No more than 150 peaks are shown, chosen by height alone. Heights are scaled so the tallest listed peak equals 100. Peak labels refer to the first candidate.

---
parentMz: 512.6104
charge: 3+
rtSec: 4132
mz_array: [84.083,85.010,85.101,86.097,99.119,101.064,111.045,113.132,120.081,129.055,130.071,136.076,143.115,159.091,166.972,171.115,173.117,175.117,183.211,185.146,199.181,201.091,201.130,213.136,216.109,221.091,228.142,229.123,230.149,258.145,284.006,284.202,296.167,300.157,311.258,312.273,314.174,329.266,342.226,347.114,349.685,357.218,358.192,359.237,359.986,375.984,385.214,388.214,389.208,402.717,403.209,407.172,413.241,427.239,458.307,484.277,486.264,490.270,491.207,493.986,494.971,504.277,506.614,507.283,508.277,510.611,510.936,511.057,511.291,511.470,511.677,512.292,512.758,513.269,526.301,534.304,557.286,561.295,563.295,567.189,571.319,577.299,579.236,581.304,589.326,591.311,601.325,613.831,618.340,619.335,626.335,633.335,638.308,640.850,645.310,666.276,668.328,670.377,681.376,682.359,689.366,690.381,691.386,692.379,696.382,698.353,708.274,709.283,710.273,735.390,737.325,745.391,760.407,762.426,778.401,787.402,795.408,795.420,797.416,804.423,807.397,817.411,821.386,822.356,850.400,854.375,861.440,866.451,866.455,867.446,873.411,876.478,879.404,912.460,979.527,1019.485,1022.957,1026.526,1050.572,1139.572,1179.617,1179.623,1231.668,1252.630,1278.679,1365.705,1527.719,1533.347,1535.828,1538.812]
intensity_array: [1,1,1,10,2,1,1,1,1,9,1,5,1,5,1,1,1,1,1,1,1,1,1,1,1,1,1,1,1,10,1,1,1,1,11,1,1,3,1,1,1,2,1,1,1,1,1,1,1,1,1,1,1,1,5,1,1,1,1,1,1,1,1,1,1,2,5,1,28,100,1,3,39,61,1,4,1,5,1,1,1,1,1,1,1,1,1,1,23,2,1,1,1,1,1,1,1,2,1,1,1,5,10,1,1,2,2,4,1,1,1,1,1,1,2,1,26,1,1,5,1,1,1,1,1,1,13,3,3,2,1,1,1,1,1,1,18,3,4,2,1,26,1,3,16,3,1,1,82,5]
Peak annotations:
175.117: y1 +R
504.277: y4 +LSE
561.295: y5 +G
698.353: y6 +H
349.685: y6(2+)
795.408: y7 +P
866.451: y8 +A
979.527: y9 +L
490.270: y9(2+)
1050.572: y10 +A
1179.623: y11 +E
1278.679: y12 +V
696.382: y13(2+) +L
258.145: b3 +SGL
357.218: b4 +V
486.264: b5 +E
557.286: b6 +A
670.377: b7 +L
389.208: y7-H2O(2+)
581.304: y11-H2O(2+)
230.149: a3
506.614: p-H2O(3+)
300.157: VEA internal
413.241: LVEA internal
86.097: L/I immonium
Possible sequences:
- SGLVEALAPHGLSER (99%)
Modifications: none
Elemental formula: C66H110N20O22
Calculated mass: 1534.8104 Da
Explained intensity: 18%
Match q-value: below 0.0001
Observed mass: 1534.809 Da

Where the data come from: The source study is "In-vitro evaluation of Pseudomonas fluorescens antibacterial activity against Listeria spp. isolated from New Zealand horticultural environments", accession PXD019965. The sample is from Pseudomonas fluorescens. The proteins were cleaved with trypsin. Mass spectrometer used: TripleTOF 6600.